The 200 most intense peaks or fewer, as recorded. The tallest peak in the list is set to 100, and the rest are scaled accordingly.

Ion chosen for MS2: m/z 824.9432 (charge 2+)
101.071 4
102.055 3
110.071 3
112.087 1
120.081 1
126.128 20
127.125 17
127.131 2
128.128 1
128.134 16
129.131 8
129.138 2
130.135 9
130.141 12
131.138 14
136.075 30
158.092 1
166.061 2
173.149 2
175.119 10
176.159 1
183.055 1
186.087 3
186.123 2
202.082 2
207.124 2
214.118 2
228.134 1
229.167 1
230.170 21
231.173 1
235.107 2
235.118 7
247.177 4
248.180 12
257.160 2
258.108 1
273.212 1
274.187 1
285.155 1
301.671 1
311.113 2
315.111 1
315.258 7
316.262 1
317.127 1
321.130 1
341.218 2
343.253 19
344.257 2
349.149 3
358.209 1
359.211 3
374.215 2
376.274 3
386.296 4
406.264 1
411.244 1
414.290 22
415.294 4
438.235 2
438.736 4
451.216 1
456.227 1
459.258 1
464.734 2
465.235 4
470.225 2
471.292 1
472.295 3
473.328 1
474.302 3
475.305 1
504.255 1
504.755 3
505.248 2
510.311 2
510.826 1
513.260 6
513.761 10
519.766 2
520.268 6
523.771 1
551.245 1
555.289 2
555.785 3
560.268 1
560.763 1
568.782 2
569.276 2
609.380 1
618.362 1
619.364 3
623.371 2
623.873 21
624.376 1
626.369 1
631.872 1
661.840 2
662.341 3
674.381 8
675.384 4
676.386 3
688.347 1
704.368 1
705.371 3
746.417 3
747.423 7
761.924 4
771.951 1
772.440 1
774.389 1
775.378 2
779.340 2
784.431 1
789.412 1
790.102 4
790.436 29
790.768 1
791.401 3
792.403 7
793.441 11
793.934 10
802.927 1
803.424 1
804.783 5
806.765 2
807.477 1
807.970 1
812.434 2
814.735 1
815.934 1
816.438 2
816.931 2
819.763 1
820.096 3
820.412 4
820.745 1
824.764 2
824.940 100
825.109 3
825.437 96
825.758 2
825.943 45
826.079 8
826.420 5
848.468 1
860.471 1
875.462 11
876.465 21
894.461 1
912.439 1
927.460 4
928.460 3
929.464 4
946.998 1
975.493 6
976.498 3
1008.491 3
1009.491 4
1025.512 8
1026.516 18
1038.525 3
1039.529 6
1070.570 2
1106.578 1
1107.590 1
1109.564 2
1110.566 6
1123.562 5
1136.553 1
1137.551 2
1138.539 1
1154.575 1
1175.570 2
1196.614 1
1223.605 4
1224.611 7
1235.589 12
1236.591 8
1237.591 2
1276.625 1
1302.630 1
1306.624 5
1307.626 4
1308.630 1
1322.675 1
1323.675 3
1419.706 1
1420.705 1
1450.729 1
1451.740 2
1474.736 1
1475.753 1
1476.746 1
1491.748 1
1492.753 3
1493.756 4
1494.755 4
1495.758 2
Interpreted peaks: y1 +R (175.12) | y2 +V (274.19) | y4 +TV (474.30) | y6 +AE (674.38) | y7 +D (789.41) | y10 +YGE (1138.54) | y11 +P (1235.59) | y12 +A (1306.62) | b1 +[TMT6plex]-L (343.25) | b2 +A (414.29) | b6 (860.47) | b7 +D (975.49) | b9 +AE (1175.57) | b10 +T (1276.63) | y1-NH3 (158.09) | y2-NH3 (257.16) | y8-NH3 2+ (451.22) | y10-H2O 2+ (560.76) | a1 (315.26) | a2 (386.30) | precursor-H2O 2+ (815.93) | precursor 2+ (824.94) | E immonium (102.06) | R-NH3 immonium (112.09) | Y immonium (136.08) | intact tag (230.17) | reporter (126.13) | reporter (127.13) | reporter (127.13) | reporter (128.13) | reporter (128.13) | reporter (129.13) | reporter (129.14) | reporter (130.14) | reporter (130.14) | reporter (131.14) | intact tag iso1 (231.17) | a1 iso1 (316.26) | b1 iso1 (344.26) | b2 iso1 (415.29) | y4 iso1 (475.31) | y6 iso1 (675.38) | y6 iso2 (676.39) | precursor-H2O 2+ iso1 (816.44) | precursor 2+ iso1 (825.44) | precursor 2+ iso2 (825.94) | b7 iso1 (976.50) | y11 iso1 (1236.59) | y11 iso2 (1237.59) | y12 iso1 (1307.63) | y12 iso2 (1308.63)
Proposed peptide: [TMT6plex]-LAPYGEDAETVVR
Confidence: high
PTMs: a TMT 6/10/11-plex tag on the N-terminus
Theoretical neutral mass: 1647.8671 Da
Share of listed intensity explained: 54%
Residues whose order the peaks leave open: Y4-E6, A8-E9

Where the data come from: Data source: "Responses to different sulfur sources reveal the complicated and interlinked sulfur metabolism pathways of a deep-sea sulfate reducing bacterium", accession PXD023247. The specimen is from Oceanidesulfovibrio marinus. Experimental condition: run type: fraction series; strain: CS1; material: cells. Digestion enzyme: trypsin. Precursors were fragmented using HCD; instrument: Q Exactive Plus.